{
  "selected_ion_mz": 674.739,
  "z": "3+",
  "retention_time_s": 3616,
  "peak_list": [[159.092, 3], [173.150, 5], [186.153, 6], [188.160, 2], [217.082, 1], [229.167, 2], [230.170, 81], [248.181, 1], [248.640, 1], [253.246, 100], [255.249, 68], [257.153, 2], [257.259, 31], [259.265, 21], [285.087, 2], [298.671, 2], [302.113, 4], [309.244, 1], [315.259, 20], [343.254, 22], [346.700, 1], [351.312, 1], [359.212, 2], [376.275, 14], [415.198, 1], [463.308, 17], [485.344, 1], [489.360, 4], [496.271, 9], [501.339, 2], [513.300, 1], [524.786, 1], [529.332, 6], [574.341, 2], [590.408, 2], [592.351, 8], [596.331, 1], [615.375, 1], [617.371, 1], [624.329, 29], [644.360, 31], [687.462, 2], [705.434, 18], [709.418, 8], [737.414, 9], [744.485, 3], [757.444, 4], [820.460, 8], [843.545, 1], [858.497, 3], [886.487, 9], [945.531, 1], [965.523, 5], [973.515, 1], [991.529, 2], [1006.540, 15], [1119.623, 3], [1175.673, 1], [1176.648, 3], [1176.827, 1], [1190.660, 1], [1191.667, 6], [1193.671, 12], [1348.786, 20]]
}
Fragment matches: 376.28: y1, 489.36: y2, 590.41: y3, 687.46: y4, 744.49: y5, 843.55: y6, 359.21: b1, 496.27: b2, 248.64: b2++, 624.33: b3, 737.41: b4, 965.52: b6, 524.79: b7-H2O++, 596.33: a3, 709.42: a4, 230.17: whole tag
Top candidate: [TMT6plex]-EHQIIDTLVGPTLK[TMT6plex]
Match probability: 90%
PTMs: a TMT 6/10/11-plex tag on the N-terminus and a TMT 6/10/11-plex tag on K14
Calculated monoisotopic mass: 2021.1927 Da
Matched intensity: 27%
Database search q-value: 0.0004
Residues whose order the peaks leave open: I5-D6, T7-L8
Probably co-isolated: [TMT6plex]-IWDLESK[TMT6plex], 2+, precursor 674.90. Ions: 463.31: y2, 529.33: b2, 592.35: y3, 644.36: b3, 705.43: y4, 757.44: b4, 820.46: y5, 886.49: b5, 973.52: b6, 1006.54: y6

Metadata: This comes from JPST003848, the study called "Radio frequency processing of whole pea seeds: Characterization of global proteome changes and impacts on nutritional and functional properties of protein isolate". The sample was prepared from Lathyrus oleraceus subsp. oleraceus. Recorded for this sample: material: seed protein isolate. The proteins underwent trypsin digestion. Instrument: Q Exactive.